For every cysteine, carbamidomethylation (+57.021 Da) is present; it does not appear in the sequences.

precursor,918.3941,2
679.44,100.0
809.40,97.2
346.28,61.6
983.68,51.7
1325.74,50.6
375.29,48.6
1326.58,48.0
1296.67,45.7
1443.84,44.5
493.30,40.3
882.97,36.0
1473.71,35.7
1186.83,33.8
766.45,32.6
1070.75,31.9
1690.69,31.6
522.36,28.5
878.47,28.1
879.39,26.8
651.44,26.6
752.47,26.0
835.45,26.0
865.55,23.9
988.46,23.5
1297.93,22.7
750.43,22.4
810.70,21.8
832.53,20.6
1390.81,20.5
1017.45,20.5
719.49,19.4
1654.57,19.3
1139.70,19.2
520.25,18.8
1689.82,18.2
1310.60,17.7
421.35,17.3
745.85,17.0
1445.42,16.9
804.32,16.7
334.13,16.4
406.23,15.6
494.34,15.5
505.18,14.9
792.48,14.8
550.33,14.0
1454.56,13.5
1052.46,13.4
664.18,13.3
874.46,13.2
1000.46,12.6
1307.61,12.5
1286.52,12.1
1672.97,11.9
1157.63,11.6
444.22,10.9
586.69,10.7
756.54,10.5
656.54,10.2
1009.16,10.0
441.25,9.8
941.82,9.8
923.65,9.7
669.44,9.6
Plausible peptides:
#1 (+27.99)-FAVFGESSSSGTEM(+15.99)NNK (confidence 0.90)
Mods: formylation on the N-terminus and oxidation on M14 | Elemental formula: C76H114N20O31S | Mass error: +3.1 ppm | Matched intensity: 49% | Bond coverage: 12 of 16 | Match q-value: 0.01 | From protein: Tubulin polymerization promoting protein family member 2 (TPPP2, A0A8D0QLY7) | Location: 12-28
Labelled peaks:
346.28 → b3
375.29 → y3
493.30 → b4
494.34 → b4 M+1
522.36 → y4
550.33 → b5
651.44 → y5
679.44 → b6
745.85 → y14²⁺
752.47 → y6
766.45 → b7
792.48 → y7-NH3
809.40 → y7
835.45 → b8-H2O
878.47 → y8-H2O
983.68 → y9
1070.75 → y10
1157.63 → y11
1286.52 → y12
1296.67 → b13-H2O
1473.71 → y14-NH3
1689.82 → b16

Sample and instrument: organism=Sus scrofa domesticus. The study characterises the proteomes of boar epididymal spermatozoa, ejaculated spermatozoa and seminal plasma to identify seminal plasma proteins bound to ejaculated sperm. Pooled samples from several boars were separated by SDS-PAGE into 20 gel bands each, and each band was analysed by nanoLC-MS/MS, in technical triplicate for the sperm samples. The sample: strain: Pietrain; material: epididymal spermatozoa; health: mature fertile; fraction: gel band 16; extract: SDS extraction, SDS-PAGE in-gel tryptic digest. Protease for the digest: trypsin. Recorded with CID fragmentation (instrument: LTQ Orbitrap Velos). Expect fragment mass errors of up to 0.5 m/z.